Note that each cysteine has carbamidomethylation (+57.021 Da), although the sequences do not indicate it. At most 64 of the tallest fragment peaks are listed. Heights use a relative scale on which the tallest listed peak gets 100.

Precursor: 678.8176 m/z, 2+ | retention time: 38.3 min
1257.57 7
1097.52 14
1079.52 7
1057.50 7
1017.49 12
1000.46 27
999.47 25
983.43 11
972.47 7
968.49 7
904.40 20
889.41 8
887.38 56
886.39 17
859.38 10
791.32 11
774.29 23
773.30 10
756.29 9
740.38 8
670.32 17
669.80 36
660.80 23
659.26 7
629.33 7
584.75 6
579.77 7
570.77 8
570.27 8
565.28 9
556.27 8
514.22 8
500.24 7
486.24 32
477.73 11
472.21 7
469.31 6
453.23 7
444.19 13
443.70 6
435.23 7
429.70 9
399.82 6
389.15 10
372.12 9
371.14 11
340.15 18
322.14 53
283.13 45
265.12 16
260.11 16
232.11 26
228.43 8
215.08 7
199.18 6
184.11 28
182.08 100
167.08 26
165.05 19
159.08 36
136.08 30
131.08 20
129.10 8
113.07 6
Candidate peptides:
- QMECKNLIGTY [99%]
Modifications: only the fixed ones
Molecular formula: C57H93N15O19S2
Monoisotopic mass: 1355.6214 Da
Bond coverage: 7 of 10
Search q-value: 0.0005
Protein: Fibrillin-1 (Fbn1, A6HPX0)
Position in protein: 2263-2273
Peptide ends: one end was not made by the enzyme
Stretches of unproven order: Q1-M2, C4-N6
Peak identities:
y1: 182.08
y2: 283.13
y3: 340.15
y4: 453.23
y8: 968.49
y9: 1097.52
b2: 260.11
b3: 389.15
b6: 791.32
b7: 904.40
b8: 1017.49
y2-H2O: 265.12
y3-H2O: 322.14
y4-H2O: 435.23
y9-H2O: 1079.52
b3-H2O: 371.14
b3-NH3: 372.12
b5-H2O: 659.26
b6-H2O: 773.30
b6-NH3: 774.29
b7-H2O: 886.39
b7-NH3: 887.38
b7-H2O 2+: 443.70
b7-NH3 2+: 444.19
b8-H2O: 999.47
b8-NH3: 1000.46
b8-H2O 2+: 500.24
b9-NH3: 1057.50
b10-NH3 2+: 579.77
a2: 232.11
prec-H2O 2+: 669.80
prec-NH3 2+: 670.32
int. GT-CO: 131.08
int. GT: 159.08
Y immonium: 136.08

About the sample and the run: Taxonomy: Rattus norvegicus. Decellularized scaffolds trypsin-digested; peptides separated on EASY-nLC 1000 nano-UHPLC, NSI ionization, analysed label-free (4D) on Orbitrap Exploris 480. Sample details: material: decellularized polycaprolactone fiber reinforced biotube. Digested with trypsin. Fragmented using HCD.